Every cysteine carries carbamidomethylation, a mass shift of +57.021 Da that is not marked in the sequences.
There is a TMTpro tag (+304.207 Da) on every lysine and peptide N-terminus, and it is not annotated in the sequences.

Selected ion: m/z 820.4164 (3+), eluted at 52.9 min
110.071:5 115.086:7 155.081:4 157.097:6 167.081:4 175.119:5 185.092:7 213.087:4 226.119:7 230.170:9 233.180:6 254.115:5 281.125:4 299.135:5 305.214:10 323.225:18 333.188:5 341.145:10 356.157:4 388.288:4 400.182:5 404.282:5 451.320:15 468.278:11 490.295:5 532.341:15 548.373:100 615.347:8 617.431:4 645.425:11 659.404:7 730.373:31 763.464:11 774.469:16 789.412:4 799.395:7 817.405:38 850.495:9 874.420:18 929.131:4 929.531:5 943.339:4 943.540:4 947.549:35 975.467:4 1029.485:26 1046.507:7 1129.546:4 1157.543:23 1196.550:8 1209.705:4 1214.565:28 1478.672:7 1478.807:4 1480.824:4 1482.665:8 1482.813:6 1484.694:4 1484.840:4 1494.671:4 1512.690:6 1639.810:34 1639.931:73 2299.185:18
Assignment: YFDSPDQGPSNPSSQPK - secure, 99%
Modifications: only the fixed ones | Theoretical neutral mass: 2458.2262 Da | Precursor mass error: +0.5 ppm | Backbone bonds with an ion: 12 of 16 | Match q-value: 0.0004 | Precursor neutral mass: 2458.227 Da
Interpreted peaks:
  155.081 internal GP
  157.097 internal SP-CO
  167.081 internal SP-H2O
  185.092 internal SP
  213.087 internal PD
  226.119 internal QP
  281.125 internal PSN-H2O
  299.135 internal PSN
  305.214 tag ion
  341.145 internal PDQ
  356.157 internal GPSN
  400.182 internal PSSQ
  451.320 y1
  468.278 b1
  548.373 y2
  615.347 b2
  659.404 y3-NH3
  730.373 b3
  763.464 y4
  789.412 a4
  799.395 b4-H2O
  817.405 b4
  850.495 y5
  929.531 y6-H2O
  947.549 y6
  1029.485 b6
  1129.546 a7
  1157.543 b7
  1196.550 b8-H2O
  1214.565 b8
  1484.694 a11
  1494.671 b11-H2O
  1512.690 b11

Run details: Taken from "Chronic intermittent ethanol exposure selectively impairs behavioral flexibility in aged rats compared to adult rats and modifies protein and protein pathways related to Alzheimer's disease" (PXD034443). Source species: Rattus norvegicus. The enzyme used for digestion was trypsin. Spectra were acquired on Q Exactive HF.